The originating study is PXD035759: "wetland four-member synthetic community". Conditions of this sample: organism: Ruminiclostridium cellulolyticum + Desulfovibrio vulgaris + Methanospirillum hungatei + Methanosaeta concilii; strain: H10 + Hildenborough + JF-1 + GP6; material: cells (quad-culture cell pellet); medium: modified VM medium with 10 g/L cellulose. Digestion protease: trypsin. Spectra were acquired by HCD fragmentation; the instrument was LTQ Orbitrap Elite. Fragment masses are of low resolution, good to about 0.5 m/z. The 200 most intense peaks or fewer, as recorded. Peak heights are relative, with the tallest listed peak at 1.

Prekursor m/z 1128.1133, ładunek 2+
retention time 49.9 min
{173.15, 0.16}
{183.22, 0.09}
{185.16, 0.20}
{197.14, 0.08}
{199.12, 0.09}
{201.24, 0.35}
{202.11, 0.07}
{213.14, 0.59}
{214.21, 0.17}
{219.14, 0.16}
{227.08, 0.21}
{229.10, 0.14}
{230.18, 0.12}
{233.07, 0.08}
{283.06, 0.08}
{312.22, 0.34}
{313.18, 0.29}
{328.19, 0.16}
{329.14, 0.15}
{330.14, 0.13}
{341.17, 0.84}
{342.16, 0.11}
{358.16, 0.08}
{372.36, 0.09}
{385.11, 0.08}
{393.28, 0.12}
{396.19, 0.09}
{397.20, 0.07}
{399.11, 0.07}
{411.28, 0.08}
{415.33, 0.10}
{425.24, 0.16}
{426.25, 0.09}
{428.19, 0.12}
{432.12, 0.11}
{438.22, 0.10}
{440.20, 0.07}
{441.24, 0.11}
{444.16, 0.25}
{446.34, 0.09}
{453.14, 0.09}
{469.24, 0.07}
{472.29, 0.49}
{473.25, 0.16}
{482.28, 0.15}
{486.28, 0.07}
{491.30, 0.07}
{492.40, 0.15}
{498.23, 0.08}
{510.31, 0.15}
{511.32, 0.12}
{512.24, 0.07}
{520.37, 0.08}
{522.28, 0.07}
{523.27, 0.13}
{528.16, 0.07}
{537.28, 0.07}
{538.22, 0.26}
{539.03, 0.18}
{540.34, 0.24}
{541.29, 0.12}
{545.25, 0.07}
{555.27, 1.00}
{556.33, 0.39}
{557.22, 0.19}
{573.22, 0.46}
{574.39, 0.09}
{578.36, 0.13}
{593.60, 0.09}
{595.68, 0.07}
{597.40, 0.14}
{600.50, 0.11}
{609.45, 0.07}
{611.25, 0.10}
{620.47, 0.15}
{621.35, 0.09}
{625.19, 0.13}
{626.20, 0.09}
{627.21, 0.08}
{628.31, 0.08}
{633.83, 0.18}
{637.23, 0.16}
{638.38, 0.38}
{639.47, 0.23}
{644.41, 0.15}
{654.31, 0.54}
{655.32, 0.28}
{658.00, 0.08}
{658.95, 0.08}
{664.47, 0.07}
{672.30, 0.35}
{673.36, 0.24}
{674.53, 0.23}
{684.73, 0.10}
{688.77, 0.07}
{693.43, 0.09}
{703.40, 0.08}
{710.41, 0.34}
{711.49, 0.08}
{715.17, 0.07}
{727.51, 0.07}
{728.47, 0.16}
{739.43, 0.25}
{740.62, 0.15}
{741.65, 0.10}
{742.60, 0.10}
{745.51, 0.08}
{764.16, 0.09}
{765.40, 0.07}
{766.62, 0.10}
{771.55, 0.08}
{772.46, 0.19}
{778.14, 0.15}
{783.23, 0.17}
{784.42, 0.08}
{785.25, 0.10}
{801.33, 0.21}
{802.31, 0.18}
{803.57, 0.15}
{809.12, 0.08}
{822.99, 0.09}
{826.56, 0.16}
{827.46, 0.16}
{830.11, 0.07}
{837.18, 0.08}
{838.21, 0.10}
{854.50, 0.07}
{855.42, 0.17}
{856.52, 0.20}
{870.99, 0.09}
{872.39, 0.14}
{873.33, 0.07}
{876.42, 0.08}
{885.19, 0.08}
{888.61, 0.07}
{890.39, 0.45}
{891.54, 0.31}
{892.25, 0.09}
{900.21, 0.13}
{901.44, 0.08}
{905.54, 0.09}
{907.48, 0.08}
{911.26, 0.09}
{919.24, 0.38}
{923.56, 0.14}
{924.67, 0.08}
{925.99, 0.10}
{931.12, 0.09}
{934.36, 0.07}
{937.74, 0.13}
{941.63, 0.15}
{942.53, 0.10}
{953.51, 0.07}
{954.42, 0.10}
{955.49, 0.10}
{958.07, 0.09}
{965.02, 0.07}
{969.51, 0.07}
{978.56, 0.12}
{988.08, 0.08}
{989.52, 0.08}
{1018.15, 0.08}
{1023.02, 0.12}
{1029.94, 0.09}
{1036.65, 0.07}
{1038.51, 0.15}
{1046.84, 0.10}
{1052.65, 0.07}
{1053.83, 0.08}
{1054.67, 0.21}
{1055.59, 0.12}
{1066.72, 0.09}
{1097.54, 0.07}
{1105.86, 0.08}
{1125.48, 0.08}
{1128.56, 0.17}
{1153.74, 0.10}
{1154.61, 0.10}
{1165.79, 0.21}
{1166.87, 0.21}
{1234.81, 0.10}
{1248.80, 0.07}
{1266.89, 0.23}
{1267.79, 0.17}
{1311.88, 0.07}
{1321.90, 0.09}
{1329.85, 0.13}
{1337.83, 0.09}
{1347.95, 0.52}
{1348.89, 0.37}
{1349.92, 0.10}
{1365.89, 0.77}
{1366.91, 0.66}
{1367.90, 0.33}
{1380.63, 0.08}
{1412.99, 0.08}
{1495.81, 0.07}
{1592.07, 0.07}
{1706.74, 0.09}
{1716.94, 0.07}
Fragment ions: 185.16 a2, 213.14 b2, 219.14 y2, 312.22 b3, 425.24 b4, 522.28 b5-H2O, 540.34 b5, 541.29 b5 M+1, 609.45 b6-H2O, 664.47 y6, 710.41 b7-H2O, 711.49 b7-H2O M+1, 728.47 b7, 856.52 b8, 872.39 y8-H2O, 890.39 y8, 891.54 y8 M+1, 919.24 b17++, 953.51 b9, 989.52 y9, 1052.65 b10, 1165.79 b11, 1248.80 b12-H2O, 1266.89 b12, 1267.79 b12 M+1, 1365.89 b13, 1366.91 b13 M+1, 1592.07 b15
Candidate sequences: {"VIVIDSTKPVLTVPENMTVEA": "99%"}
Monoisotopic mass: 2254.2130 Da
Intensity explained: 21%
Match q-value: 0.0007
Protein's organism: Ruminiclostridium cellulolyticum
Precursor neutral mass: 2254.212 Da